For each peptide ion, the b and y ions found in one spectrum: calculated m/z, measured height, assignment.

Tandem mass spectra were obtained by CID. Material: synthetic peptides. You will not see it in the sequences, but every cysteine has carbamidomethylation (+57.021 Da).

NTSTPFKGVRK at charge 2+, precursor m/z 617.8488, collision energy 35
216.098 18 b2
294.203 1 y5²⁺
303.130 6 b3
303.214 6 y2
388.701 1 b7²⁺
402.282 5 y3
404.178 2 b4
416.264 13 y7²⁺
417.211 2 b8²⁺
459.304 24 y4
466.745 14 b9²⁺
466.787 14 y8²⁺
501.230 9 b5
510.303 28 y9²⁺
544.796 34 b10²⁺
560.827 16 y10²⁺
587.399 18 y5
648.299 1 b6
734.467 4 y6
776.394 2 b7
831.520 100 y7
833.415 1 b8
932.484 18 b9
932.568 18 y8
1019.600 19 y9
1088.585 4 b10
1120.647 1 y10

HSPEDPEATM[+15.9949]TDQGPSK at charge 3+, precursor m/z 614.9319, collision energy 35
225.098 13 b2
226.100 1 b4²⁺
234.145 3 y2
258.642 1 y5²⁺
283.614 1 b5²⁺
316.156 1 y6²⁺
322.151 1 b3
331.198 28 y3
332.140 6 b6²⁺
366.680 4 y7²⁺
388.219 62 y4
396.662 18 b7²⁺
432.180 34 b8²⁺
440.197 19 y8²⁺
451.194 9 b4
482.704 64 b9²⁺
490.721 65 y9²⁺
516.278 27 y5
526.240 46 y10²⁺
556.222 38 b10²⁺
566.221 66 b5
590.761 3 y11²⁺
606.745 33 b11²⁺
631.305 49 y6
639.288 21 y12²⁺
663.273 5 b6
664.259 21 b12²⁺
696.801 2 y13²⁺
728.288 84 b13²⁺
732.352 100 y7
756.799 59 b14²⁺
761.322 1 y14²⁺
792.316 73 b7
809.849 6 y15²⁺
848.841 70 b16²⁺
853.365 2 y16²⁺
863.353 64 b8
879.388 35 y8
964.401 20 b9
980.435 23 y9
1051.472 5 y10
1111.436 5 b10
1180.515 1 y11
1212.484 1 b11
1327.511 1 b12
1512.591 1 b14
1521.637 1 y14

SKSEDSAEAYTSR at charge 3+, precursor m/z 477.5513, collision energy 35
175.119 3 y1
182.103 1 y3²⁺
216.134 8 b2
262.151 15 y2
263.635 12 y4²⁺
274.122 1 b5²⁺
299.153 18 y5²⁺
303.166 1 b3
317.638 1 b6²⁺
353.156 11 b7²⁺
363.199 59 y3
399.193 6 y7²⁺
417.677 56 b8²⁺
432.209 3 b4
442.709 2 y8²⁺
453.196 100 b9²⁺
526.262 94 y4
534.728 29 b10²⁺
547.236 3 b5
564.744 1 y10²⁺
585.251 15 b11²⁺
597.299 36 y5
608.260 4 y11²⁺
628.768 4 b12²⁺
634.268 4 b6
672.307 1 y12²⁺
705.305 18 b7
726.342 11 y6
797.379 1 y7
834.348 18 b8
884.411 1 y8
905.385 9 b9
1068.448 1 b10

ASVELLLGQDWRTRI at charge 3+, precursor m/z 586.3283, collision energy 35
195.129 1 y3²⁺
258.145 1 b3
273.180 1 y4²⁺
288.203 1 y2
366.219 10 y5²⁺
387.187 5 b4
389.251 1 y3
423.733 5 y6²⁺
487.762 16 y7²⁺
500.271 20 b5
516.273 100 y8²⁺
545.352 1 y4
572.815 56 y9²⁺
613.356 14 b6
629.357 42 y10²⁺
684.867 1 b12²⁺
685.899 28 y11²⁺
726.440 30 b7
731.431 1 y5
735.391 5 b13²⁺
750.420 68 y12²⁺
783.461 4 b8
799.954 23 y13²⁺
813.442 5 b14²⁺
843.470 6 y14²⁺
846.458 1 y6
911.520 2 b9
974.517 1 y7
1026.547 2 b10
1212.626 1 b11

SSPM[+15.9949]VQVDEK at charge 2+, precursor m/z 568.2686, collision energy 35
175.071 1 b2
272.124 1 b3
276.155 3 y2
309.658 1 y5²⁺
359.193 1 y6²⁺
391.182 3 y3
419.159 1 b4
481.237 100 y8²⁺
490.251 2 y4
518.228 2 b5
524.753 1 y9²⁺
618.309 3 y5
646.286 1 b6
717.378 2 y6
745.355 2 b7
860.382 2 b8
864.413 1 y7
961.466 4 y8
989.424 1 b9

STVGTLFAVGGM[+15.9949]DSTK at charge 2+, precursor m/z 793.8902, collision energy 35
248.160 1 y2
288.155 1 b3
335.193 2 y3
345.177 1 b4
441.205 1 y9²⁺
446.225 1 b5
450.219 5 y4
559.309 4 b6
571.282 2 y11²⁺
597.255 4 y5
621.805 1 y12²⁺
650.316 2 y13²⁺
654.276 34 y6
699.850 9 y14²⁺
706.377 5 b7
711.298 100 y7
777.414 7 b8
810.366 34 y8
876.483 14 b9
881.403 40 y9
933.504 9 b10
990.525 1 b11
1028.472 52 y10
1137.561 4 b12
1141.556 12 y11
1242.604 3 y12
1252.588 3 b13
1299.625 7 y13
1339.620 3 b14
1398.693 1 y14
1440.667 3 b15
1499.741 1 y15

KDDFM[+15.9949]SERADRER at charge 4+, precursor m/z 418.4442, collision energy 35
154.092 1 y3³⁺
175.119 1 y1
192.435 1 y4³⁺
216.114 1 y5³⁺
230.635 7 y3²⁺
244.129 1 b2
268.147 3 y6³⁺
288.148 1 y4²⁺
304.162 1 y2
311.162 1 y7³⁺
323.667 1 y5²⁺
340.172 1 y8³⁺
342.483 2 b8³⁺
359.156 1 b3
370.650 1 b6²⁺
389.184 1 y9³⁺
401.718 1 y6²⁺
404.505 1 b10³⁺
438.207 18 y10³⁺
456.538 1 b11³⁺
460.263 1 y3
466.239 1 y7²⁺
476.549 22 y11³⁺
506.225 1 b4
509.755 2 y8²⁺
513.221 1 b8²⁺
514.892 100 y12³⁺
548.740 1 b9²⁺
583.273 1 y9²⁺
606.253 2 b10²⁺
653.260 1 b5
656.807 1 y10²⁺
740.292 1 b6
802.428 1 y6
869.335 1 b7
1025.436 1 b8

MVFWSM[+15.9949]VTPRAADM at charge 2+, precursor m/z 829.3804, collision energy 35
231.116 1 b2
265.085 2 y2
336.122 1 y3
378.185 5 b3
381.184 2 y7²⁺
407.159 1 y4
547.752 1 y10²⁺
563.261 6 y5
564.264 6 b4
626.304 2 b10²⁺
640.792 5 y11²⁺
651.296 3 b5
660.313 100 y6
697.341 16 b12²⁺
714.326 26 y12²⁺
754.855 24 b13²⁺
761.361 45 y7
763.860 4 y13²⁺
798.331 12 b6
860.429 13 y8
897.400 22 b7
998.447 49 b8
1007.465 9 y9
1094.497 22 y10
1095.500 12 b9
1251.601 3 b10
1280.576 9 y11
1322.638 2 b11
1393.676 3 b12
1427.645 4 y12
1508.703 1 b13
1526.713 1 y13

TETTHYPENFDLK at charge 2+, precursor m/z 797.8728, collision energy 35
231.098 1 b2
260.197 11 y2
332.145 1 b3
367.161 1 b6²⁺
375.224 3 y3
383.193 1 y6²⁺
433.193 1 b4
480.209 1 b8²⁺
513.251 1 y8²⁺
522.292 3 y4
537.230 1 b9²⁺
570.252 12 b5
581.780 12 y9²⁺
610.765 1 b10²⁺
632.304 9 y10²⁺
636.335 9 y5
668.278 4 b11²⁺
682.828 25 y11²⁺
724.820 3 b12²⁺
733.315 48 b6
747.349 2 y12²⁺
765.378 3 y6
830.368 1 b7
862.430 100 y7
959.411 6 b8
1025.494 53 y8
1073.453 4 b9
1162.553 15 y9
1220.522 5 b10
1263.600 3 y10
1335.549 39 b11
1364.648 2 y11
1448.633 11 b12
1493.691 1 y12

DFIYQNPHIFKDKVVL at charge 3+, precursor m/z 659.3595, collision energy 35
231.170 1 y2
263.103 14 b2
287.184 1 y5²⁺
330.239 1 y3
351.231 1 y6²⁺
376.187 9 b3
424.766 1 y7²⁺
458.334 1 y4
481.308 1 y8²⁺
539.250 2 b4
549.837 5 y9²⁺
564.777 1 b9²⁺
573.361 1 y5
598.364 7 y10²⁺
655.385 1 y11²⁺
667.309 1 b5
701.456 1 y6
702.359 1 b11²⁺
719.414 19 y12²⁺
759.872 1 b12²⁺
781.352 1 b6
800.946 100 y13²⁺
823.920 1 b13²⁺
848.524 2 y7
857.488 60 y14²⁺
873.454 2 b14²⁺
878.404 1 b7
922.988 1 b15²⁺
961.608 1 y8
1015.463 1 b8
1098.667 1 y9
1128.547 1 b9
1195.720 1 y10
1275.616 1 b10
1309.763 1 y11

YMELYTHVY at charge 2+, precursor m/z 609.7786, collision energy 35
182.081 3 y1
260.132 1 y4²⁺
281.150 3 y2
295.111 29 b2
341.663 1 y5²⁺
398.205 1 y6²⁺
418.208 10 y3
424.154 26 b3
462.727 1 y7²⁺
469.707 5 b7²⁺
519.242 38 b8²⁺
519.256 38 y4
528.247 3 y8²⁺
537.238 21 b4
682.320 50 y5
700.301 11 b5
795.404 38 y6
801.349 4 b6
924.446 100 y7
938.408 10 b7
1037.476 17 b8
1055.487 4 y8

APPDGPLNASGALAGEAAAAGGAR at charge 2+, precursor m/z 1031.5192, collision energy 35
303.178 1 y3
360.199 8 y4
381.177 3 b4
431.236 7 y5
438.198 3 b5
502.273 8 y6
535.251 1 b6
543.289 1 y13²⁺
573.310 9 y7
615.315 1 y15²⁺
644.347 20 y8
648.335 6 b7
650.834 1 y16²⁺
762.378 10 b8
764.397 2 y18²⁺
773.390 6 y9
812.924 4 y19²⁺
830.411 41 y10
833.415 12 b9
841.434 35 y20²⁺
901.449 33 y11
920.447 7 b10
947.474 67 y22²⁺
977.469 6 b11
996.001 100 y23²⁺
1014.533 33 y12
1048.506 4 b12
1085.570 10 y13
1142.591 29 y14
1161.590 11 b13
1229.623 50 y15
1232.627 11 b14
1289.648 2 b15
1300.660 35 y16
1414.703 18 y17
1418.691 6 b16
1489.728 4 b17
1527.787 2 y18
1560.765 4 b18
1624.840 8 y19
1631.802 3 b19
1681.862 23 y20
1702.839 4 b20
1759.861 1 b21
1796.889 3 y21
1816.882 1 b22
1887.920 1 b23
1893.941 22 y22

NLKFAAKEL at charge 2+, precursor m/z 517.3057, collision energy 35
228.134 14 b2
252.152 3 b4²⁺
261.145 7 y2
266.160 1 y5²⁺
323.190 1 b6²⁺
356.229 6 b3
387.237 4 b7²⁺
389.239 13 y3
403.742 31 y7²⁺
451.758 100 b8²⁺
460.277 63 y4
460.284 63 y8²⁺
503.298 17 b4
531.314 16 y5
574.335 14 b5
645.372 33 b6
678.382 65 y6
773.467 44 b7
806.477 45 y7
902.509 5 b8
919.561 1 y8